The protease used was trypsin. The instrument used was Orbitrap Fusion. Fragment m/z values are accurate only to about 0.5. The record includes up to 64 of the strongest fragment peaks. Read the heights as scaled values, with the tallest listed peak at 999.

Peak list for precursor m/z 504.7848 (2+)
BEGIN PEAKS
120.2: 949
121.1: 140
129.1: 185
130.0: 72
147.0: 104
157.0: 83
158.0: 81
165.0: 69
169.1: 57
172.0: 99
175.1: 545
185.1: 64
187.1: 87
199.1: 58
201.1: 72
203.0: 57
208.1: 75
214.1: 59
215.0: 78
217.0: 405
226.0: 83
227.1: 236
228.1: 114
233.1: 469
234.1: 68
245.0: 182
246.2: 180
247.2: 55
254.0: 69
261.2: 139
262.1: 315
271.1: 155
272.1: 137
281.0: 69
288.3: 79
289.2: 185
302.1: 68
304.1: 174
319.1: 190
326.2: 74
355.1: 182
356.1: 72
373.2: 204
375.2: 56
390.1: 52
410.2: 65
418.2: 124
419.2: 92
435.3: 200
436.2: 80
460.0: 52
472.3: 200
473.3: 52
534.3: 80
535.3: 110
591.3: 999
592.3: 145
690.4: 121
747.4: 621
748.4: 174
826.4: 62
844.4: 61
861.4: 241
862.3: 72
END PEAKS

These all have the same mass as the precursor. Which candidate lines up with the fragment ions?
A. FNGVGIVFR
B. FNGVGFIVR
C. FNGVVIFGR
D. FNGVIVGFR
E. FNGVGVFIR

E, which is FNGVGVFIR. The number of matched b and y ions is 9 for A, 9 for B, 9 for C, 8 for D and 11 for E.

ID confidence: 99%
Peak labels:
175.1,y1
288.3,y2
435.3,y3
534.3,y4
591.3,y5
690.4,y6
747.4,y7
861.4,y8
262.1,b2
319.1,b3
157.0,y1-H2O
271.1,y2-NH3
844.4,y8-NH3
245.0,b2-NH3
302.1,b3-NH3
418.2,b4 or y3-NH3
436.2,y3 iso1
592.3,y5 iso1
748.4,y7 iso1
862.3,y8 iso1